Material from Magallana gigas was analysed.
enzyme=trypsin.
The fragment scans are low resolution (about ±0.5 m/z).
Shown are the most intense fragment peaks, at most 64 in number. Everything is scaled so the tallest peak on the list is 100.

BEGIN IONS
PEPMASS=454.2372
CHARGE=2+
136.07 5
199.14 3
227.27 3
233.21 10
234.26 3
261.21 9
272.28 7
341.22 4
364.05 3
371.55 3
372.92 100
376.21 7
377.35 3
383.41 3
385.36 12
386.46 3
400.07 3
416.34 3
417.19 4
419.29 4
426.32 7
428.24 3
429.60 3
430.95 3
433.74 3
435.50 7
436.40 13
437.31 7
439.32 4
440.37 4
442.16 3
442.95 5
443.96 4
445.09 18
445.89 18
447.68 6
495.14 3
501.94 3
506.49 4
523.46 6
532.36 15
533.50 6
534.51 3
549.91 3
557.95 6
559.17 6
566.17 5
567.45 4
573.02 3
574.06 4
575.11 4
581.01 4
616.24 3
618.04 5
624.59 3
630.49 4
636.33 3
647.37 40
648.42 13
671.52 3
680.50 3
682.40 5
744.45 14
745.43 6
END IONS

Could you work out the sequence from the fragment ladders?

The precursor's neutral mass is 906.460 Da, given m/z 454.2372 and charge 2+.

y series, read from the C-terminus, starting from water plus a proton (19.018):
y2 272.28: +253.26 = a gap (could be P + R, in either order)
y3 385.36: +113.08 = L/I
y4 532.36: +147.00 = F
y5 647.37: +115.01 = D
y6 744.45: +97.08 = P
From the last y ion up to MH+: 163.02 = Y

Series: b; read from: N-terminus; start: a proton (1.007):
b2 261.21: +260.20 = a gap (could be E + M, or F + L/I, or L/I + M(+15.99), or P + Y, in either order)
b3 376.21: +115.00 = D
b5 636.33: +260.12 = a gap (could be E + M, or F + L/I, or L/I + M(+15.99), or P + Y, in either order)
Last b ion to whole peptide (MH+, less water): 253.13 = a gap (could be P + R, in either order)

Sequence with mass gaps: YPDFL[253.26]. L = Leu or Ile.

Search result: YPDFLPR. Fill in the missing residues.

PR weighs 253.154, for the gap of 253.26.
Total: 906.460 Da calculated, 906.460 Da from the precursor.

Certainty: very strong, 99%
Interpreted peaks: 372.92 is y6++, 647.37 is y5+, 445.09 is precursor-H2O++, 532.36 is y4+, 744.45 is y6+, 648.42 is y5+ M+1, 385.36 is y3+, 233.21 is a2+, 261.21 is b2+, 376.21 is b3+, 272.28 is y2+, 533.50 is y4+ M+1, 745.43 is y6+ M+1, 636.33 is b5+, 386.46 is y3+ M+1